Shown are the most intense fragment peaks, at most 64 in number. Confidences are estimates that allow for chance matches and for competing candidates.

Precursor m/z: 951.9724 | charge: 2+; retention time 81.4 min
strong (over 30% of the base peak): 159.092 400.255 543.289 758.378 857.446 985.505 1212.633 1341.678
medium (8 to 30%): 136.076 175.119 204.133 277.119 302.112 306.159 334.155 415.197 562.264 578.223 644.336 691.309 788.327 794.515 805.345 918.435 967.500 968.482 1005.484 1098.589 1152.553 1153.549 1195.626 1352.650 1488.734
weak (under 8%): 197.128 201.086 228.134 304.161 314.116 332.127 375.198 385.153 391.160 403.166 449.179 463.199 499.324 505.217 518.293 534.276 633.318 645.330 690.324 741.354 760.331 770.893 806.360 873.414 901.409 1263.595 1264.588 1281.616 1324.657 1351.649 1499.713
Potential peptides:
  LDWFENIQVNTPAAER (confidence 99%)
PTMs: none
Calculated monoisotopic mass: 1901.9272 Da
Error: +1.6 ppm
Bond coverage: 12 of 15
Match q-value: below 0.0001
Protein match: Deoxyribose-phosphate aldolase (Pden_3897, A1B8W9)
Position in protein: 12-27
Organism: Paracoccus denitrificans
Precursor neutral mass: 1901.930 Da
Stretches of unproven order: L1-W3, P12-A13
Peak annotations: y1 (175.119); y2 (304.161); y3 (375.198); y5 (543.289); y6 (644.336); y7 (758.378); y8 (857.446); y9 (985.505); y10 (1098.589); y11 (1212.633); y12 (1341.678); y13 (1488.734); b3 (415.197); b4 (562.264); b5 (691.309); b6 (805.345); b7 (918.435); y7-NH3 (741.354); y9-H2O (967.500); y9-NH3 (968.482); y12-NH3 (1324.657); b6-NH3 (788.327); b7-NH3 (901.409); int AE (201.086); int NI (228.134); int FE (277.119); int DW (302.112); int WF-CO (306.159); int WF (334.155); int FEN (391.160); int DWF (449.179); int WFE (463.199); int DWFE (578.223); imm(W) (159.092)
Likely interfering peptide: EMAAFAQFGSDLDAATQK [z=2] - b3 (332.127); b4 (403.166); y5 (518.293); y6 (633.318); y10 (1005.484); y11 (1152.553); y13 (1351.649)

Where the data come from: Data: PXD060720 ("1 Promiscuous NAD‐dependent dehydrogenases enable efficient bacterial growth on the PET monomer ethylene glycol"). Species of origin: Paracoccus denitrificans SD1. The sample: material: cells. The protease here was trypsin. The measurements used Orbitrap Exploris 480 as the mass spectrometer and HCD for fragmentation.